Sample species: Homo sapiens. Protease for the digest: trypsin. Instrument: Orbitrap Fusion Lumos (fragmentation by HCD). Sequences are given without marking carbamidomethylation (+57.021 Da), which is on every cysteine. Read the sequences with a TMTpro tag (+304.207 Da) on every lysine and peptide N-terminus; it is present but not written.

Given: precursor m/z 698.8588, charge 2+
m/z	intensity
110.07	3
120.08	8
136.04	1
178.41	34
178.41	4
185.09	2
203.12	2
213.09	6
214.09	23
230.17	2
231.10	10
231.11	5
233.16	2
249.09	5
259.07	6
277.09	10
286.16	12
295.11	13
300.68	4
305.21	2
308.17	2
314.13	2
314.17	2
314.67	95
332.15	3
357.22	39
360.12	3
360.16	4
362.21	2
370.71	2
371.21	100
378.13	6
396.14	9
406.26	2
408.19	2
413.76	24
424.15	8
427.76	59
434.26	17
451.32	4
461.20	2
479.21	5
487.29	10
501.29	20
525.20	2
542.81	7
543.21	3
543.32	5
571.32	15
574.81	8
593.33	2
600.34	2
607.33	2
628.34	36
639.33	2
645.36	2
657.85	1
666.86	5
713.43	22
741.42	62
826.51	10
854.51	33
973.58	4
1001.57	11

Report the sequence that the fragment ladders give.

In neutral form, the 2+ precursor at m/z 698.8588 has a mass of 1395.703 Da.

The b series is read from the N-terminus and starts from a proton (1.007):
b1 434.26: +433.25 = E with the terminal +304.21
b2 571.32: +137.06 = H
b3 628.34: +57.02 = G
b4 741.42: +113.08 = L/I
b5 854.51: +113.09 = L/I
b6 1001.57: +147.06 = F
From the last b ion up to MH+ less water: 377.13 = an unassigned stretch

From these steps alone: EHGLLF[377.13]. Mass does not tell L from I, so L stands for either.

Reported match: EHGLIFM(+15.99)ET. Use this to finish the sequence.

M(+15.99)ET weighs 377.126, for the gap of 377.13.
The whole peptide comes to 1395.703 Da, against 1395.703 measured.

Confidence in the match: almost certain, 99%
Interpreted peaks:
110.07	immonium H
120.08	immonium F
231.10	y2-H2O
249.09	int. M(+15.99)E-CO
259.07	int. M(+15.99)E-H2O
277.09	int. M(+15.99)E
295.11	int. FM(+15.99)
305.21	tag ion
308.17	int. HGL
332.15	y3-CH4SO
362.21	b4-H2O(2+)
371.21	b4(2+)
378.13	y3-H2O
396.14	y3
406.26	a1
408.19	int. IFM(+15.99)
424.15	int. FM(+15.99)E
427.76	b5(2+)
434.26	b1
479.21	y4-CH4SO
501.29	b6(2+)
525.20	y4-H2O
543.21	y4
543.32	a2
571.32	b2
574.81	b7(2+)
600.34	a3
628.34	b3
639.33	b8(2+)
666.86	parent-CH4SO(2+)
713.43	a4
741.42	b4
826.51	a5
854.51	b5
973.58	a6
1001.57	b6